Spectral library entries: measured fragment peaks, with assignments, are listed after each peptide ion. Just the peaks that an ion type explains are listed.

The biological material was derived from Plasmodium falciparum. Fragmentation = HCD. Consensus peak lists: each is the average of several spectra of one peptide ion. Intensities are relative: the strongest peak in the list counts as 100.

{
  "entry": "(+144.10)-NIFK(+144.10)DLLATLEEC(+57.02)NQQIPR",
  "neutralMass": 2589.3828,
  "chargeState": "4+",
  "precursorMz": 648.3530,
  "mzs": [133.043,175.119,215.139,243.109,243.134,255.145,259.153,272.172,275.081,372.237,385.255,453.768,496.283,510.310,513.314,566.852,602.371,624.346,641.370,643.889,652.894,700.432,700.932,709.438,738.388,755.416,773.959,838.480,898.417,906.526,915.446,1019.610,1027.459,1044.488,1132.697,1203.742],
  "intensities": [17,27,11,6,8,12,7,100,6,4,27,47,6,41,33,49,59,8,19,89,56,11,12,9,10,27,28,12,6,9,12,7,5,8,9,6],
  "assignment": ["Imm-C(cam)","y1","internal TL","internal NQ","internal LE","y2-NH3","b1","y2","internal C(+57.02)N","b2","y3","b5^2","y4-NH3","b6^2","y4","b7^2","b8^2","y5-NH3","y5","b9-H2O^2","b9^2","b10-H2O^2","b10-H2O^2 iso1","b10^2","y6-NH3","y6","b11^2","b12^2","y7-NH3","b5","y7","b6","y8-NH3","y8","b7","b8"]
}
Conf.: firm, 99%

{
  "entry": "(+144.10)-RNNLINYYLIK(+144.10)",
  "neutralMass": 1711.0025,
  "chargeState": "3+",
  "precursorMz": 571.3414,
  "mzs": [136.076,145.109,265.151,291.215,321.694,378.235,404.299,435.257,512.270,516.788,517.383,529.296,598.321,614.383,642.380,680.447,727.473,755.466,869.504],
  "intensities": [28,28,12,100,12,7,89,56,6,18,57,18,7,14,32,29,7,11,23],
  "assignment": ["Imm-Y","whole tag","b3^2","y1","b4^2","b5^2","y2","b6^2","b3-NH3","b7^2","y3","b3","b8^2","a4","b4","y4","a5","b5","b6"]
}
Conf.: firm, 99%

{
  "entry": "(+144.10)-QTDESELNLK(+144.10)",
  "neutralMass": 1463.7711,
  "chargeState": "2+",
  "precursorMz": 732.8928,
  "mzs": [145.109,245.077,245.173,273.168,291.215,374.216,404.300,471.232,472.217,489.244,501.316,518.343,590.292,618.286,631.427,687.309,705.318,723.889,724.383,742.458,760.470,806.366,816.351,817.342,834.361,847.502,947.444,958.533,976.544,1061.489,1091.572,1175.588,1192.622],
  "intensities": [55,2,11,34,100,8,58,4,10,76,8,50,4,30,38,7,11,24,53,3,11,6,11,5,31,25,16,7,24,14,9,6,21],
  "assignment": ["whole tag","internal DE","a1","b1","y1","b2","y2","b3-H2O","b3-NH3","b3","y3-NH3","y3","a4","b4","y4","b5-H2O","b5","precursor-H2O^2","precursor-NH3^2","y5-H2O","y5","a6","b6-H2O","b6-NH3","b6","y6","b7","y7-H2O","y7","b8","y8","y9-NH3","y9"]
}
Conf.: firm, 99%

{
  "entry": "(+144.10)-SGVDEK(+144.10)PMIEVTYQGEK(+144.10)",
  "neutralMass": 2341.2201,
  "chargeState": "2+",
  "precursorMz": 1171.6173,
  "mzs": [136.076,145.108,229.101,232.141,243.134,289.163,291.215,360.237,388.232,402.248,420.258,471.228,477.280,499.301,503.259,517.275,566.800,570.297,587.329,588.312,604.306,605.339,632.302,671.345,687.864,737.399,768.403,778.917,851.438,855.972,869.450,876.505,886.490,904.500,911.488,920.494,968.519,1001.556,1097.560,1132.594,1163.114,1210.645,1245.679,1341.687,1374.715,1438.738],
  "intensities": [6,37,8,7,3,8,88,22,23,60,19,12,90,4,100,7,5,8,13,33,8,31,45,4,18,7,42,10,5,16,45,40,5,99,9,14,24,5,22,14,17,10,12,6,14,46],
  "assignment": ["Imm-Y","whole tag","internal PM","b1","internal IE","b2","y1","a3","b3","y2-H2O","y2","internal PMIE","y3","internal EK(+144.10)P","b4","internal DEK(+144.10)","b8^2","internal PMIEV","y4-H2O","y4-NH3","a5","y4","b5","y10^2","b10^2","b11^2","y5","b12-H2O^2","y6-H2O","y12^2","y6","a6","b6-H2O","b6","y13-H2O^2","y13^2","y7","b7","y8","b8","precursor-NH3^2","y9","b9","y10","b10","y11"]
}
Conf.: firm, 99%

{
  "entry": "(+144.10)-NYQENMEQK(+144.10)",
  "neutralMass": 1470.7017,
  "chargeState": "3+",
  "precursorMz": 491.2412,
  "mzs": [101.072,102.055,104.053,136.077,145.109,201.629,226.084,231.158,233.097,244.095,259.154,261.092,291.217,292.133,401.267,402.250,419.277,422.219,522.284,530.310,548.320,550.279,651.327,662.292,679.317,793.365],
  "intensities": [6,21,27,15,35,5,10,4,4,4,33,3,100,3,23,67,31,30,8,33,25,33,4,3,21,27],
  "assignment": ["Imm-Q","Imm-E","Imm-M","Imm-Y","whole tag","y2-NH3^2","internal EN-H2O","a1","internal ME-CO","internal EN","b1","internal ME","y1","internal YQ","y2-H2O","y2-NH3","y2","b2","a3","y3-H2O","y3","b3","a4","b4-NH3","b4","b5"]
}
Conf.: firm, 99%